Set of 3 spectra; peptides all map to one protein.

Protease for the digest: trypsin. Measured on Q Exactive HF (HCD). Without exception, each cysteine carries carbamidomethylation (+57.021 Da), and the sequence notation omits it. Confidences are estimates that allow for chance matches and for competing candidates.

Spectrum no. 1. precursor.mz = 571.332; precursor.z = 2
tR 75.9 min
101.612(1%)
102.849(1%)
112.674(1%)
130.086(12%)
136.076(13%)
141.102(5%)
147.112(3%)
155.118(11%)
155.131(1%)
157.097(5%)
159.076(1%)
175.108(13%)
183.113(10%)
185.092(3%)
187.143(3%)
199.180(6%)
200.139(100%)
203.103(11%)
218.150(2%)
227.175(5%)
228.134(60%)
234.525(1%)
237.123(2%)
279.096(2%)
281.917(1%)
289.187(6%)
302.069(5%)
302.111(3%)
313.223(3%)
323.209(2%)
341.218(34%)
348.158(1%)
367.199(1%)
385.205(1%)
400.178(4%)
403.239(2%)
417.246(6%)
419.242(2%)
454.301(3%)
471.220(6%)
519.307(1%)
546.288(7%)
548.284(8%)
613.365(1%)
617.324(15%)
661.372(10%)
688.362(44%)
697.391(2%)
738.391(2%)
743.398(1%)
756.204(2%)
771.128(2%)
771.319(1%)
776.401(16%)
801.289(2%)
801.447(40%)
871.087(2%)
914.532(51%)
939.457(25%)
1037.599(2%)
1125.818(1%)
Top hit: NILLAAEQAAK (confident)
Ion assignments:
130.086: y(1)-NH3
147.112: y(1)
199.180: int. IL-CO
200.139: a(2)
218.150: y(2)
227.175: int. IL
228.134: b(2)
289.187: y(3)
313.223: a(3)
323.209: b(3)-H2O
341.218: b(3)
417.246: y(4)
454.301: b(4)
546.288: y(5)
617.324: y(6)
688.362: y(7)
801.447: y(8)
914.532: y(9)
Likely interfering peptide: TTYDIEMLR, 2+, precursor 571.28. Ions: b(2) 203.103, y(3) 419.242, y(4) 548.284, y(5) 661.372, y(6) 776.401, y(7) 939.457

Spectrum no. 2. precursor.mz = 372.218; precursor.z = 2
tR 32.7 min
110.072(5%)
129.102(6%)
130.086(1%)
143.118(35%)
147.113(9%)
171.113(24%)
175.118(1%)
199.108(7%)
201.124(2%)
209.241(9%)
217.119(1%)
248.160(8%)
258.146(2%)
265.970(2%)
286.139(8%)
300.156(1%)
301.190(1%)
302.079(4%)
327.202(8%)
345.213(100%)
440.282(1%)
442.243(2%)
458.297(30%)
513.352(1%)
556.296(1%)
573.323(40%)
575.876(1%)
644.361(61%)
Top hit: VADIPTK (confident)
Ion assignments:
129.102: y(1)-H2O
130.086: y(1)-NH3
143.118: a(2)
147.113: y(1)
171.113: b(2)
199.108: int. PT
248.160: y(2)
258.146: a(3)
286.139: b(3)
300.156: int. ADI
327.202: y(3)-H2O
345.213: y(3)
440.282: y(4)-H2O
458.297: y(4)
556.296: y(5)-NH3
573.323: y(5)
644.361: y(6)

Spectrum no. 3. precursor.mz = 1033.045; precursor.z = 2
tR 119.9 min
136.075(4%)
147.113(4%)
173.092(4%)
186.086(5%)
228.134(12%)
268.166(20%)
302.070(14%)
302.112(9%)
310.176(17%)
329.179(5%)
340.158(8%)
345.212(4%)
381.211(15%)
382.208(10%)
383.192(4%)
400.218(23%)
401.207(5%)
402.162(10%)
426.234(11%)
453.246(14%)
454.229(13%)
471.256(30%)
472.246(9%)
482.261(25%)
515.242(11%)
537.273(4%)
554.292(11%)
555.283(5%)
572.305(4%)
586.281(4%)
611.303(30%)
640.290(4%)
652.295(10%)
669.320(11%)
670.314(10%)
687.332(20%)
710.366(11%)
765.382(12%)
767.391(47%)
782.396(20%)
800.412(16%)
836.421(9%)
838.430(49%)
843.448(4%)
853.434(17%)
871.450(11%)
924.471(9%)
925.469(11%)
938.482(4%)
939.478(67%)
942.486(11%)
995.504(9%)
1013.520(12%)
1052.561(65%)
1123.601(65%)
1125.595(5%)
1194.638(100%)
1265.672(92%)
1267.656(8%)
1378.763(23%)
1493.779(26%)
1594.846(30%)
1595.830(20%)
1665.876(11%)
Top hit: ATLNATDLAAALTAGVETAYK (confident)
Ion assignments:
136.075: immonium Y
147.113: y(1)
173.092: b(2)
186.086: int. NA
228.134: int. LN
268.166: b(3)-H2O
310.176: y(2)
329.179: int. TLN
381.211: y(3)
382.208: b(4)-H2O
383.192: b(4)-NH3
400.218: b(4)
402.162: int. NATD
453.246: b(5)-H2O
454.229: b(5)-NH3
471.256: b(5)
482.261: y(4)
554.292: b(6)-H2O
555.283: b(6)-NH3
572.305: b(6)
611.303: y(5)
669.320: b(7)-H2O
687.332: b(7)
710.366: y(6)
767.391: y(7)
782.396: b(8)-H2O
800.412: b(8)
838.430: y(8)
853.434: b(9)-H2O
871.450: b(9)
924.471: b(10)-H2O
925.469: b(10)-NH3
938.482: y(19)-NH3(2+)
939.478: y(9)
942.486: b(10)
995.504: b(11)-H2O
1013.520: b(11)
1052.561: y(10)
1123.601: y(11)
1194.638: y(12)
1265.672: y(13)
1378.763: y(14)
1493.779: y(15)
1594.846: y(16)
1665.876: y(17)

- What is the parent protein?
  DhaL domain-containing protein (BSQ49_07610, A0A3S6QSD2, Liquorilactobacillus hordei).

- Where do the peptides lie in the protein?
  ATLNATDLAAALTAGVETAYK (103-123), NILLAAEQAAK (405-415), VADIPTK (416-422).

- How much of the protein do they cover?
  The sequence coverage is 39 of 563 residues, equal to 7%.